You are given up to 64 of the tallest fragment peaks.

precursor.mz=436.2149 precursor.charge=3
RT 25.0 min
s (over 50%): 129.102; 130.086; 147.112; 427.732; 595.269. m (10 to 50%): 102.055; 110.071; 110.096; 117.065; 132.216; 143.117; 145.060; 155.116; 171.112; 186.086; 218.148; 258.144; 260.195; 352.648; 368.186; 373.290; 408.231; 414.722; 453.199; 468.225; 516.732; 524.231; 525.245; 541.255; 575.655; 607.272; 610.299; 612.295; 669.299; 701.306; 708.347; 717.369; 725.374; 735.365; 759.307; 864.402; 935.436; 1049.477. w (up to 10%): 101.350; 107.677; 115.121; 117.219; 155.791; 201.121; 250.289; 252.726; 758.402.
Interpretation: SGLNAEKEEMAK
Assignment confidence: 0.99
Runners-up: nothing close
Modifications: none
Theoretical neutral mass: 1305.6235 Da
Intensity explained: 53%
Backbone bonds with an ion: 9 of 11
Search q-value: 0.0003
Taxon: Blautia producta
Measured neutral mass: 1305.623 Da
Residues the ladder does not order: E8-M10
Identified fragments:
147.11 → y1
218.15 → y2
607.27 → y5
735.37 → y6
368.19 → y6++
864.40 → y7
935.44 → y8
468.23 → y8++
1049.48 → y9
525.25 → y9++
610.30 → y11++
145.06 → b2
258.14 → b3
129.10 → y1-H2O
130.09 → y1-NH3
201.12 → y2-NH3
516.73 → y9-NH3++
117.07 → a2
143.12 → int. GL-CO
171.11 → int. GL
186.09 → int. NA
102.06 → immonium E

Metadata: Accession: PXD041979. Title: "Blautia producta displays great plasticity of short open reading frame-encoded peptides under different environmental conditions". Organism: Blautia producta ATCC 27340 = DSM 2950. Sample conditions: strain: DSM 2950; genome: CP039126; material: cells; time: exponential phase; medium: YCFA; extract: low-molecular-weight fraction, basic depletion (ACN/TEAB). Peptides were generated by digestion with trypsin. Precursor fragmentation: HCD.